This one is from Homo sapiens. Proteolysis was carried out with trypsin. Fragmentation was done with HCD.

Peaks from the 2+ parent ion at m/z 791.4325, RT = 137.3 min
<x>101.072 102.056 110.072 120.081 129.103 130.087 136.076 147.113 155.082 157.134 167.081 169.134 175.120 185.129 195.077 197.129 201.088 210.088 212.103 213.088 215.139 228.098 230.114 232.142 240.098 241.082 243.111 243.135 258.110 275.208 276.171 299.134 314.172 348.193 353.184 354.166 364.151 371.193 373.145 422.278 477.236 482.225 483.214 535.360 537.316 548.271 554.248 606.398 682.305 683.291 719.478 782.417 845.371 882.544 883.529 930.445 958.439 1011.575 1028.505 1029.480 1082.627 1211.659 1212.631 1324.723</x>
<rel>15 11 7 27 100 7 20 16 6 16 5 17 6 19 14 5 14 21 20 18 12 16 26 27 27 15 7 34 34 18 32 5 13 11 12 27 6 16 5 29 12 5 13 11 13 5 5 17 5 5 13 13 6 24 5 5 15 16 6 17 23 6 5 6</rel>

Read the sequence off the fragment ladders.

For the precursor at m/z 791.4325 in charge state 2+, the neutral mass is 1580.850 Da.

In the y series, reading runs from the C-terminus and begins at water plus a proton (19.018):
y1 147.113: +128.095 = K
y2 275.208: +128.095 = K
y3 422.278: +147.070 = F
y4 535.360: +113.082 = L/I
y5 606.398: +71.038 = A
y6 719.478: +113.080 = L/I
y7 882.544: +163.066 = Y
y8 1011.575: +129.031 = E
y9 1082.627: +71.052 = A
y10 1211.659: +129.032 = E
Gap from the last y ion to MH+: 370.20 = an open gap

Beginning at a proton (1.007), read the b ions from the N-terminus:
b2 258.110: +257.103 = a gap that fits A + W, or C(+57.02) + P, or E + Q (order open)
b3 371.193: +113.083 = L/I

What the steps support is <257.103>LEAEYLALFKK; they leave the rest open. I and L are not distinguished.

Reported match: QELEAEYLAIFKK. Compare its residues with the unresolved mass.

257.103 Da is QE, whose residues add up to 257.101.
Calculated mass 1580.845 Da; observed 1580.850 Da.

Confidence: 99%
Identified fragments:
* 101.072 = a1
* 102.056 = Imm-E
* 120.081 = Imm-F
* 129.103 = y1-H2O
* 130.087 = y1-NH3
* 136.076 = Imm-Y
* 147.113 = y1
* 157.134 = int(LA-CO)
* 185.129 = int(LA)
* 201.088 = int(EA)
* 215.139 = int(EL-CO)
* 230.114 = a2
* 240.098 = b2-H2O
* 241.082 = b2-NH3
* 243.135 = int(EL)
* 258.110 = b2
* 275.208 = y2
* 276.171 = int(FK)
* 314.172 = int(LEA)
* 348.193 = int(YLA)
* 353.184 = b3-H2O
* 354.166 = b3-NH3
* 364.151 = int(AEY)
* 371.193 = b3
* 422.278 = y3
* 477.236 = int(AEYL)
* 482.225 = b4-H2O
* 483.214 = b4-NH3
* 535.360 = y4
* 554.248 = b5-NH3
* 606.398 = y5
* 682.305 = b6-H2O
* 683.291 = b6-NH3
* 719.478 = y6
* 782.417 = precursor-H2O^2
* 845.371 = b7-H2O
* 882.544 = y7
* 958.439 = b8-H2O
* 1011.575 = y8
* 1029.480 = b9-H2O
* 1082.627 = y9
* 1211.659 = y10